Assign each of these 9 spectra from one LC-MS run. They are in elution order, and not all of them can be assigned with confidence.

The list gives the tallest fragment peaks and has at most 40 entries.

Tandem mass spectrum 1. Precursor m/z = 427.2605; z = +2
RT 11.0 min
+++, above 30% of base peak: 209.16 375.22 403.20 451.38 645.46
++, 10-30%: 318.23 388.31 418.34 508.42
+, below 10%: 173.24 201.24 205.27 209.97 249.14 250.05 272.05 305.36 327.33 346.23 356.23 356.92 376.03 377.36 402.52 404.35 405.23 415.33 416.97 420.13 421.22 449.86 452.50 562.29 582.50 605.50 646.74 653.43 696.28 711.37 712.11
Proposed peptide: no confident match

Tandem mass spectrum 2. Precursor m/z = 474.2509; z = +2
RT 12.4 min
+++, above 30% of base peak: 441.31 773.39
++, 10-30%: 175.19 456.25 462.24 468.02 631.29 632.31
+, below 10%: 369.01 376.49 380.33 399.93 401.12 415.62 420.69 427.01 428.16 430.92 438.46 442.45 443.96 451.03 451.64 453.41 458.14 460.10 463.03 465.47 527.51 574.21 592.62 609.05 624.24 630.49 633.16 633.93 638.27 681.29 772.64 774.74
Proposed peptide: unidentified

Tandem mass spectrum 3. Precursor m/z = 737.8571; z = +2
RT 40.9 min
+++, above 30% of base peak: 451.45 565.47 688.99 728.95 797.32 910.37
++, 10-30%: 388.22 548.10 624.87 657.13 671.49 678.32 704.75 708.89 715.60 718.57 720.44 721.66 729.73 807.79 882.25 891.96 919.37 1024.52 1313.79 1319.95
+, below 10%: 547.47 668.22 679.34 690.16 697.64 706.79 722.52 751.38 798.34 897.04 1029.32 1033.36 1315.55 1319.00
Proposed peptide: none found

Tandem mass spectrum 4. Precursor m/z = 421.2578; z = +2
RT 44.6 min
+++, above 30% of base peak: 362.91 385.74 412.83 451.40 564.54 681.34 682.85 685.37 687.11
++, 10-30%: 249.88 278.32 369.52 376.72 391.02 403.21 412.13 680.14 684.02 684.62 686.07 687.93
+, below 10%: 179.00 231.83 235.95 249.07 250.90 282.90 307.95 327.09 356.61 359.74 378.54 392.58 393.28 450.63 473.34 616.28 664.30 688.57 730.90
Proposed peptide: unidentified

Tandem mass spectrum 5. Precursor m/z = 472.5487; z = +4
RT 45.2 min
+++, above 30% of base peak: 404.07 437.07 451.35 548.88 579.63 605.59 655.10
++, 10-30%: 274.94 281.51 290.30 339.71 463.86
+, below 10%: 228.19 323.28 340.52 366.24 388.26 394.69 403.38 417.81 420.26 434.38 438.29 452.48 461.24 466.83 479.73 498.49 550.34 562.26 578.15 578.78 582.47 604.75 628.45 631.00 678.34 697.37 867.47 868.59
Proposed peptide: (+304.21)-K(+304.21)TEEIVQK(+304.21) - 0.90
Ions assigned: 290.30 [y2++] | 339.71 [y3++] | 434.38 [y1-NH3] | 451.35 [y1] | 452.48 [y1 isotope] | 548.88 [b4++] | 579.63 [y2] | 605.59 [b5++] | 655.10 [b6++] | 678.34 [y3]

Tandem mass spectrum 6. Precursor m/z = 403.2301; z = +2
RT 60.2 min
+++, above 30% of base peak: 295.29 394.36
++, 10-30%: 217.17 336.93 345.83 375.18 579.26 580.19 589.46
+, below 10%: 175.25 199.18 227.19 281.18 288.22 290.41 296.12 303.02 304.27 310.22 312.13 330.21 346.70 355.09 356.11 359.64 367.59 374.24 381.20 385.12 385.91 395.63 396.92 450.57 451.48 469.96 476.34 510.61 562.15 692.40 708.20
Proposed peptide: unassigned

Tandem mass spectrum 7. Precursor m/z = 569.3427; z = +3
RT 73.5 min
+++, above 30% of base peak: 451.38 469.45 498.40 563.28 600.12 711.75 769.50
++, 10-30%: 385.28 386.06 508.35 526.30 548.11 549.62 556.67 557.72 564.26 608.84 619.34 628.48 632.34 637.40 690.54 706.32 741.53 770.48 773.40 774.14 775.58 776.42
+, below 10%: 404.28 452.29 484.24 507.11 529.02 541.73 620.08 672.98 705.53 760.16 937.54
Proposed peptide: (+304.21)-VVEHPEFLK(+304.21) - 0.85 / something unlisted - 0.15
Ions assigned: 385.28 [b4++] | 404.28 [b1] | 451.38 [y1] | 452.29 [y1 isotope] | 469.45 [y5++] | 498.40 [b6++] | 628.48 [b8++] | 632.34 [b3] | 711.75 [y3] | 769.50 [b4] | 770.48 [b4 isotope] | 937.54 [y5]

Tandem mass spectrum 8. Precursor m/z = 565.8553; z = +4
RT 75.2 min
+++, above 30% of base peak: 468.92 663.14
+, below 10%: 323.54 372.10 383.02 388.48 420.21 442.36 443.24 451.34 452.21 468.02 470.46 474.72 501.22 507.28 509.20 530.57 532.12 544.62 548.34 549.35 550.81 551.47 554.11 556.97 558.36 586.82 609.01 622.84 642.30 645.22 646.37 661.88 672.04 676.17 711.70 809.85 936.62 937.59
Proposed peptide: (+304.21)-LAFQQK(+304.21)PPPPPK(+304.21) - 0.90
Ions assigned: 420.21 [y5++] | 442.36 [b6+++] | 451.34 [y1] | 452.21 [y1 isotope] | 468.92 [y6++] | 548.34 [y2] | 549.35 [y2 isotope] | 663.14 [b6++]

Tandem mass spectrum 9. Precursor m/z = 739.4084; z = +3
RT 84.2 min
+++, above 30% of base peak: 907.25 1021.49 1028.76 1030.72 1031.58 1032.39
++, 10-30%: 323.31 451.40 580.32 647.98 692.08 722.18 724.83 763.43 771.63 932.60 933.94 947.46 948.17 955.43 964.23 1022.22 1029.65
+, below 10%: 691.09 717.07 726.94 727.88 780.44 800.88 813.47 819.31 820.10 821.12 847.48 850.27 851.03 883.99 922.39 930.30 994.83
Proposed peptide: none found

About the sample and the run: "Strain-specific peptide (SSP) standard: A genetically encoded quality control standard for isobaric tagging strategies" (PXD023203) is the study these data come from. This sample is of Mus musculus origin. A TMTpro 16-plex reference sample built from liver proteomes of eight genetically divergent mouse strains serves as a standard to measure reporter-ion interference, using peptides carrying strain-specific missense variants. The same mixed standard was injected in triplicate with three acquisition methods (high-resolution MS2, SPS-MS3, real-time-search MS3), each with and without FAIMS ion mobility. Recorded for this sample: material: liver; mixed channels: liver from 8 mouse strains (129S1/SvImJ, A/J, C57BL/6J, CAST/EiJ, NOD/ShiLtJ, NZO/HlLtJ, PWK/PhJ, WSB/EiJ). Protease: trypsin. Instrument: Orbitrap Eclipse; fragmentation: CID. Fragment tolerance: 0.5 m/z.